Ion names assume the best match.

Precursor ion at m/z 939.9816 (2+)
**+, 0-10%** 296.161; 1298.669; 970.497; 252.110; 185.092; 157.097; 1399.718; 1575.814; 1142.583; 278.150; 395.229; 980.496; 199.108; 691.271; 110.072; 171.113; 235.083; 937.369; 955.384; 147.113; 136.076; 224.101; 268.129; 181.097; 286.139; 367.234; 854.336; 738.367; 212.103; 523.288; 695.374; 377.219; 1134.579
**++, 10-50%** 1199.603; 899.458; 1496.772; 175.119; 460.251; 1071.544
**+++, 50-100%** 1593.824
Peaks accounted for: y1 +R (175.119), y4 +VAD (460.251), y9 (899.458), y10 +A (970.497), y11 +T (1071.544), y12 +A (1142.583), y13 +G (1199.603), y14 +V (1298.669), y15 +T (1399.718), y16 +P (1496.772), y17 +P (1593.824), b2 +SP (185.092), b3 +T (286.139), y17-H2O (1575.814), b3-H2O (268.129), a2 (157.097), internal-VA (171.113), internal-PT-H2O (181.097), internal-PT (199.108), internal-PTP-H2O (278.150), internal-PTP (296.161), internal-PPTV (395.229), internal-PPTVGA (523.288)
First choice: SPTPPTVGATAPVAGDVADR - firm, 99%
Monoisotopic mass: 1877.9483 Da | Precursor mass error: +0.2 ppm | Explained intensity: 82% | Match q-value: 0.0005 | Measured neutral mass: 1877.949 Da | Order not fixed by the main ion series: S1-P2, P12-D16, V17-D19

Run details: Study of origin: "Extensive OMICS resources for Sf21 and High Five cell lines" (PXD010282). The study's record names Spodoptera frugiperda and Trichoplusia ni. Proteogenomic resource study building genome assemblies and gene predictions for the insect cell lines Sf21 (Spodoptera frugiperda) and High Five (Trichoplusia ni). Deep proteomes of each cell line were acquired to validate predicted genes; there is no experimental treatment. Protein digestion was performed with trypsin. Charge deconvolution was applied to those fragments whose charge was readable.